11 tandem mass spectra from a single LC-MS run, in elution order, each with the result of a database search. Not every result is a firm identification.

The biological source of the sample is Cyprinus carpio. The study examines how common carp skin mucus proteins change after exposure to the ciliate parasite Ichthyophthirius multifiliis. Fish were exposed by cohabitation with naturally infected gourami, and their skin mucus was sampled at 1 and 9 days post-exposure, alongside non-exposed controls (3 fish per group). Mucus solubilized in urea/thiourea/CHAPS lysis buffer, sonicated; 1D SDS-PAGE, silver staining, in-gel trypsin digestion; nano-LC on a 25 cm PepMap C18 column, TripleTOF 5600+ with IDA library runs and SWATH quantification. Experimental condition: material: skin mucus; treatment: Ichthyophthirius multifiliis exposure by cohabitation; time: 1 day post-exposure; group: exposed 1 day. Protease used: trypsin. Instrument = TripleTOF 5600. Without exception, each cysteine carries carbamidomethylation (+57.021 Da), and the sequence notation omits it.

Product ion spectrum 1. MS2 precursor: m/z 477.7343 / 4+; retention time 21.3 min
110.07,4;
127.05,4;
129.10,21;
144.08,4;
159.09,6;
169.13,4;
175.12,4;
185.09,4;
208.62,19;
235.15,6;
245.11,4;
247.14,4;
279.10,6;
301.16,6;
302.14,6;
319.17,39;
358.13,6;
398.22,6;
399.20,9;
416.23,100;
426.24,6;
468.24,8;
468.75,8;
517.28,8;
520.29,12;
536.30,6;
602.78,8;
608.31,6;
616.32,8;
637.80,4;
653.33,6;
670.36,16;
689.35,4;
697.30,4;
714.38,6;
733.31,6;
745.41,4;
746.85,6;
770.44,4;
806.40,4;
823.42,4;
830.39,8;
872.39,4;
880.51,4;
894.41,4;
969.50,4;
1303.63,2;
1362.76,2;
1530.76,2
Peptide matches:
1. NGADKIAKDYVDSDPSGR (90%)
Calculated monoisotopic mass: 1906.9021 Da
Error: +3.1 ppm
Measured neutral mass: 1906.908 Da
Annotation:
175.12  y1
319.17  y3
416.23  y4
733.31  y7
358.13  b4
670.36  b7
746.85  b14^2
301.16  y3-H2O
302.14  y3-NH3
398.22  y4-H2O
399.20  y4-NH3
653.33  b7-NH3
830.39  b16-NH3^2
279.10  int(DY)

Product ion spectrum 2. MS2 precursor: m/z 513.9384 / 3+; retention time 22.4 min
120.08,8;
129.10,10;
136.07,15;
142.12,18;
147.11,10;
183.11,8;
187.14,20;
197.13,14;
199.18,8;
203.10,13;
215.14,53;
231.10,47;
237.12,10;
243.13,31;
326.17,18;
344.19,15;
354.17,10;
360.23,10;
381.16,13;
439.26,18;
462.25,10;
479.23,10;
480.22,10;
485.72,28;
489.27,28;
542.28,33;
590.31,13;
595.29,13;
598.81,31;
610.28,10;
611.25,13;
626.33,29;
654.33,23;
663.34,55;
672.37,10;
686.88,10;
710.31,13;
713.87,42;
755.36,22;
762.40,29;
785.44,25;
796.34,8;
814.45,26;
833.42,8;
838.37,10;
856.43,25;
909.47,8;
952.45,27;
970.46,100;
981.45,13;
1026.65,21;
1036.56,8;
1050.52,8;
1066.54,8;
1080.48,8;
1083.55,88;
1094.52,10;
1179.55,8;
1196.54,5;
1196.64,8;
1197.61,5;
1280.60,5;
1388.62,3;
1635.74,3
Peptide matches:
1. LTEIINTEHENVK (99%)
Calculated monoisotopic mass: 1538.7940 Da
Error: -0.4 ppm
Measured neutral mass: 1538.793 Da
Annotation:
147.11  y1
360.23  y3
489.27  y4
626.33  y5
755.36  y6
856.43  y7
970.46  y8
485.72  y8^2
1083.55  y9
542.28  y9^2
1196.64  y10
598.81  y10^2
663.34  y11^2
713.87  y12^2
215.14  b2
785.44  b7
129.10  y1-H2O
952.45  y8-H2O
1066.54  y9-NH3
590.31  y10-NH3^2
654.33  y11-H2O^2
197.13  b2-H2O
326.17  b3-H2O
439.26  b4-H2O
187.14  a2
231.10  int(TE)
480.22  int(HENV)

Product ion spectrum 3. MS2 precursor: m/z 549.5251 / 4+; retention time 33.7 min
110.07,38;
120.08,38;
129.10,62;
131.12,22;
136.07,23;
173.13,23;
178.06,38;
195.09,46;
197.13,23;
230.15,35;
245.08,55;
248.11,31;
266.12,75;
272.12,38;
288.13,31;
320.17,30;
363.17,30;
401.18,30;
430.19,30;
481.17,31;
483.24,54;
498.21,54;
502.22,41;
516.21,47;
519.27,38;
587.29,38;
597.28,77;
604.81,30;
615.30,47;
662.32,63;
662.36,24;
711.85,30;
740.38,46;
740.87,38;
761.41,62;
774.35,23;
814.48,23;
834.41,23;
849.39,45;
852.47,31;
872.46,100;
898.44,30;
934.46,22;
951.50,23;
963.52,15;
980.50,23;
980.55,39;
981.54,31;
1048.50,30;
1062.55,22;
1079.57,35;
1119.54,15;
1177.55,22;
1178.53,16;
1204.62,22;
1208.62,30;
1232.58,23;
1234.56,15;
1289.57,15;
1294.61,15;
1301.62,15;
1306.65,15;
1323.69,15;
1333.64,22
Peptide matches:
1. GHAYSVTGVDEVEYRGNLTK (90%)
Calculated monoisotopic mass: 2194.0655 Da
Error: +2.7 ppm
Measured neutral mass: 2194.071 Da
Annotation:
980.50  y8
1079.57  y9
1208.62  y10
604.81  y10^2
662.32  y11^2
711.85  y12^2
740.38  y13^2
195.09  b2
266.12  b3
516.21  b5
129.10  y1-H2O
230.15  y2-H2O
1062.55  y9-NH3
1306.65  y11-NH3
248.11  b3-H2O
498.21  b5-H2O
597.28  b6-H2O
272.12  int(GVD)
110.07  immonium H
136.07  immonium Y

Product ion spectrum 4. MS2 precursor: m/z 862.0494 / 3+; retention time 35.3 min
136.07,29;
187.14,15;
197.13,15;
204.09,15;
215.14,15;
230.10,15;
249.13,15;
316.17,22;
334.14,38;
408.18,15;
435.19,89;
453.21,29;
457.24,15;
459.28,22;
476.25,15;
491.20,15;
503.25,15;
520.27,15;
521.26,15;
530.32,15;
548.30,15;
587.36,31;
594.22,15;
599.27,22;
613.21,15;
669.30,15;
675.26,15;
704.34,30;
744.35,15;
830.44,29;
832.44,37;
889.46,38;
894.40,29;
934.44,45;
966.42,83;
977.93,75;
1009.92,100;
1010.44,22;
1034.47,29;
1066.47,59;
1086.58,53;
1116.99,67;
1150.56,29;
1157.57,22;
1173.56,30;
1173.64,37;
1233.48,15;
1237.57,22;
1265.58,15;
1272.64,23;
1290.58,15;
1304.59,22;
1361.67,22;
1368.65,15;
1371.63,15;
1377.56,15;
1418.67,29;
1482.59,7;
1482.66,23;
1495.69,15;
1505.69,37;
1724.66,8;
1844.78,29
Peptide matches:
1. TSYTISSGSMSGGMSGGM[+15.9949]GGGMGGGIRK (80%)
2. TSYTISSGSMSGGM[+15.9949]SGGMGGGMGGGIRK (5%)
The doubt is over which residue is modified.
Measured neutral mass: 2583.126 Da
Annotation (best match):
587.36  y6
832.44  y9
889.46  y10
1150.56  y13
1237.57  y14
1482.66  y17
894.40  y20^2
1844.78  y21
966.42  y22^2
1009.92  y23^2
1066.47  y24^2
1116.99  y25^2
453.21  b4
1418.67  y17-CH4SO
1505.69  y18-CH4SO
977.93  y23-CH4SO^2
1034.47  y24-CH4SO^2
334.14  b3-H2O
435.19  b4-H2O
215.14  int(TI)
136.07  immonium Y

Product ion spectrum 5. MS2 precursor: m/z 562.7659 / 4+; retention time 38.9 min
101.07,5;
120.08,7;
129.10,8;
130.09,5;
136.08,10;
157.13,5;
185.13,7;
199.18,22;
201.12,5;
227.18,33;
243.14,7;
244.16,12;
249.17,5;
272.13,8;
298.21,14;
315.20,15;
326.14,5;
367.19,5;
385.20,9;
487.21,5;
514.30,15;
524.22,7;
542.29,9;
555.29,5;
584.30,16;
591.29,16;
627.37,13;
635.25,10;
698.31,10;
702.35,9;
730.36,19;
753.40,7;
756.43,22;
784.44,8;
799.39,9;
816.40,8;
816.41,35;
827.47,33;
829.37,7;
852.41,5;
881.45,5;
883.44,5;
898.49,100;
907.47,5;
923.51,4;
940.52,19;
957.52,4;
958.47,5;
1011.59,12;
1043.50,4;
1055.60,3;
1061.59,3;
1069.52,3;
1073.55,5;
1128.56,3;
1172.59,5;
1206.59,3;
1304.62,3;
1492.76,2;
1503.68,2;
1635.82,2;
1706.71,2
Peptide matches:
1. SQM[+15.9949]SGQVNVEVDAAPQEDLSK (90%)
Calculated monoisotopic mass: 2247.0325 Da
Error: +0.9 ppm
Measured neutral mass: 2247.034 Da
Annotation:
591.29  y5
816.41  y7
958.47  y9
1172.59  y11
635.25  b6
129.10  y1-H2O
130.09  y1-NH3
799.39  y7-NH3
101.07  immonium Q

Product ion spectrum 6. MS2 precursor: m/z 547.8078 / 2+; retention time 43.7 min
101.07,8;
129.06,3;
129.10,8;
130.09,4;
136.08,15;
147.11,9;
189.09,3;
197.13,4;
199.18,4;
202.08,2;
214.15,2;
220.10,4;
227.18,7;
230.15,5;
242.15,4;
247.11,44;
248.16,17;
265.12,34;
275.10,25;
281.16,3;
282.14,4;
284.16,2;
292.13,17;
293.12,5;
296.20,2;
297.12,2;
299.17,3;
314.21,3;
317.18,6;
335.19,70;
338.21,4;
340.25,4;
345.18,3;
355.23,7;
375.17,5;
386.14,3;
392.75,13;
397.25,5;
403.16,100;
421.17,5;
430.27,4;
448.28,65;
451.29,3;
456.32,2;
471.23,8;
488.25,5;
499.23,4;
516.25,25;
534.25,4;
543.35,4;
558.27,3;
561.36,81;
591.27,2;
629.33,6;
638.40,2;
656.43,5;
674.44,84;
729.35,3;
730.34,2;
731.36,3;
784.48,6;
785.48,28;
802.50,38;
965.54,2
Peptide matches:
1. EYQLLLSTK (99%)
Calculated monoisotopic mass: 1093.6019 Da
Error: -0.8 ppm
Measured neutral mass: 1093.601 Da
Annotation:
147.11  y1
248.16  y2
335.19  y3
448.28  y4
561.36  y5
674.44  y6
802.50  y7
421.17  b3
534.25  b4
129.10  y1-H2O
130.09  y1-NH3
230.15  y2-H2O
317.18  y3-H2O
430.27  y4-H2O
543.35  y5-H2O
656.43  y6-H2O
784.48  y7-H2O
785.48  y7-NH3
392.75  y7-H2O^2
275.10  b2-H2O
403.16  b3-H2O
516.25  b4-H2O
629.33  b5-H2O
265.12  a2
189.09  int(ST)
199.18  int(LL-CO)
227.18  int(LL)
292.13  int(YQ)
355.23  int(QLL)
101.07  immonium Q
136.08  immonium Y

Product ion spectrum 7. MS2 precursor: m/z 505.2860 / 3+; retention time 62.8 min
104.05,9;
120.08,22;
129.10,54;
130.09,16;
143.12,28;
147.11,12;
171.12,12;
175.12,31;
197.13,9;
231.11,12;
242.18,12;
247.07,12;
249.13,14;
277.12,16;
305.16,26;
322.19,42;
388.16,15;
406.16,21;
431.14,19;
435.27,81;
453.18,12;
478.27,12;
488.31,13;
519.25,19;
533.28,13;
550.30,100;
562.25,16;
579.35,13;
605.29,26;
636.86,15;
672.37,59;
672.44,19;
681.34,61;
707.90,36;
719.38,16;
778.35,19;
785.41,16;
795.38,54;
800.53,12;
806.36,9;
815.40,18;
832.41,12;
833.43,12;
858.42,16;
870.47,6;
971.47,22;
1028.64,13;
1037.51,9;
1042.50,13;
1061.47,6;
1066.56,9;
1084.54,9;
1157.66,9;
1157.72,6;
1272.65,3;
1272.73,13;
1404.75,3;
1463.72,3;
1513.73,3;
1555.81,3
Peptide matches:
1. VAADEDLKLADLLK (99%)
Calculated monoisotopic mass: 1512.8399 Da
Error: -2.5 ppm
Measured neutral mass: 1512.836 Da
Annotation:
147.11  y1
488.31  y4
672.44  y6
800.53  y7
1028.64  y9
579.35  y10^2
1272.73  y11
636.86  y11^2
672.37  y12^2
707.90  y13^2
171.12  b2
129.10  y1-H2O
143.12  a2
431.14  int(ADED)

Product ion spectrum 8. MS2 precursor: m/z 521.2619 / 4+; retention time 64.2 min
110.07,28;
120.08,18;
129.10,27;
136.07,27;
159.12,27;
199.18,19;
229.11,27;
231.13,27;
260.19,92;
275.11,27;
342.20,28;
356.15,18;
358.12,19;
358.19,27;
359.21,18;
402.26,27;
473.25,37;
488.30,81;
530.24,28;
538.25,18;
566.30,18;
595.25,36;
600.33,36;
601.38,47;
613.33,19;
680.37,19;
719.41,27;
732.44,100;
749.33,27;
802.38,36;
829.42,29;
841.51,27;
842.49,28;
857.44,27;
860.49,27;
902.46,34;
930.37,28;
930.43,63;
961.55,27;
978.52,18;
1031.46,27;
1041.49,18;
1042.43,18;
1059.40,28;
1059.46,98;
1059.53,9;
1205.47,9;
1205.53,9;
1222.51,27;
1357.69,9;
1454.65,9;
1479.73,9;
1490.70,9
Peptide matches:
1. SDLDRQSQEYQMLLDIK (90%)
Calculated monoisotopic mass: 2081.0099 Da
Error: +4.1 ppm
Measured neutral mass: 2081.018 Da
Annotation:
260.19  y2
488.30  y4
732.44  y6
860.49  y7
802.38  b7
930.43  b8
1059.46  b9
530.24  b9^2
129.10  y1-H2O
358.19  y3-NH3
842.49  y7-H2O
1042.43  b9-NH3
1205.53  b10-NH3
342.20  int(LLD)

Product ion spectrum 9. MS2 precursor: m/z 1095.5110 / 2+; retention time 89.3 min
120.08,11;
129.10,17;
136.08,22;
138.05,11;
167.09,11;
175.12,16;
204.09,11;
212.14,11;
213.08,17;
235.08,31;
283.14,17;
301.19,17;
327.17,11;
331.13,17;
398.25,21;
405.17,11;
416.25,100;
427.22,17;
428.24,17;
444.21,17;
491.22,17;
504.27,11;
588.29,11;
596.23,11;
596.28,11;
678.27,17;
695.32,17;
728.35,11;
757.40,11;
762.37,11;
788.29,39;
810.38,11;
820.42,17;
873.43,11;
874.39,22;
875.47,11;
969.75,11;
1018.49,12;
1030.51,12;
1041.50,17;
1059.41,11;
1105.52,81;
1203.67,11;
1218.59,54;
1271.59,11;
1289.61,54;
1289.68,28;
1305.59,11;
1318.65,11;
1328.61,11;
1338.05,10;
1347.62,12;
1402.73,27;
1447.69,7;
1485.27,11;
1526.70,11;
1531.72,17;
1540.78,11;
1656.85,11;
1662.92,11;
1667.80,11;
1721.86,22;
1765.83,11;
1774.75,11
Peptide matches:
1. M[+15.9949]SSFGDFIALSDICDVPTAK (90%)
Calculated monoisotopic mass: 2189.0021 Da
Error: +2.5 ppm
Measured neutral mass: 2189.007 Da
Annotation:
416.25  y4
1018.49  y9
1105.52  y10
1218.59  y11
1402.73  y13
1721.86  y16
235.08  b2
788.29  b7
1774.75  b16
129.10  y1-H2O
301.19  y3-H2O
120.08  immonium F

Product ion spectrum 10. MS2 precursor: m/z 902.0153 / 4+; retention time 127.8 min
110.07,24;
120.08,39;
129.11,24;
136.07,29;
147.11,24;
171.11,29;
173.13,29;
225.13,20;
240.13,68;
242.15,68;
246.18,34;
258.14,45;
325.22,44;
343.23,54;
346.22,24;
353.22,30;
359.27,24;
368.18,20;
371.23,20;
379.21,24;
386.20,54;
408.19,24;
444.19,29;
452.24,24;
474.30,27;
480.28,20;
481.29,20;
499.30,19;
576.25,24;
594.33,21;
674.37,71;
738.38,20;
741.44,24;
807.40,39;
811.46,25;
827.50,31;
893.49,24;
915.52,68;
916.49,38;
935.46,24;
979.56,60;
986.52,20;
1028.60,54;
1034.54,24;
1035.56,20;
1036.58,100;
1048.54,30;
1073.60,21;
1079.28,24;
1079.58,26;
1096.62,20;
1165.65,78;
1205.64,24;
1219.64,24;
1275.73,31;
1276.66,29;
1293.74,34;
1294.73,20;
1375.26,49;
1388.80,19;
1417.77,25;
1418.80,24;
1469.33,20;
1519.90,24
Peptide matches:
1. LGSLQGISTAYIQRLTALQALLQHLLQAEDIVK (90%)
Calculated monoisotopic mass: 3604.0352 Da
Error: -0.9 ppm
Measured neutral mass: 3604.032 Da
Annotation:
147.11  y1
246.18  y2
359.27  y3
474.30  y4
674.37  y6
915.52  y8
1028.60  y9
1165.65  y10
1519.90  y13
979.56  y26^3
171.11  b2
258.14  b3
371.23  b4
1275.73  y11-H2O
1388.80  y12-H2O
240.13  b3-H2O
353.22  b4-H2O
481.29  b5-H2O
343.23  a4
379.21  int(LQH)
499.30  int(QRLT)
110.07  immonium H
136.07  immonium Y

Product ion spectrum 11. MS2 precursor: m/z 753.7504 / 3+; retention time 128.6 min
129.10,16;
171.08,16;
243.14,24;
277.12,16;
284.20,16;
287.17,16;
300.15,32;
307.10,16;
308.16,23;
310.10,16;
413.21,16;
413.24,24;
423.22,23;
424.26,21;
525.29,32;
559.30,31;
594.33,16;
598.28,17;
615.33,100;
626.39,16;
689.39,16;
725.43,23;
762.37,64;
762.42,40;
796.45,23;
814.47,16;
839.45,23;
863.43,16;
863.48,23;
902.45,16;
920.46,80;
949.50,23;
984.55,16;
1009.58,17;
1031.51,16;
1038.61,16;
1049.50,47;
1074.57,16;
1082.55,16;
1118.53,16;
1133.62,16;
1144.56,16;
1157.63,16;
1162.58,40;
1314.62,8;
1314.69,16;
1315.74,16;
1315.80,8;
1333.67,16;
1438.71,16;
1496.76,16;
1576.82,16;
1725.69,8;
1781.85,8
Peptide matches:
1. STGIALSIAIGLLEGTFPNTGAR (90%)
Calculated monoisotopic mass: 2258.2270 Da
Error: +1.0 ppm
Measured neutral mass: 2258.229 Da
Annotation:
615.33  y6
308.16  y6^2
863.43  y8
920.46  y9
1049.50  y10
1162.58  y11
814.47  b9
423.22  y8-H2O^2
902.45  y9-H2O
1031.51  y10-H2O
1144.56  y11-H2O
1314.69  y13-H2O
525.29  b6-H2O
725.43  b8-H2O
796.45  b9-H2O
284.20  int(IGL)
413.24  int(GLLE)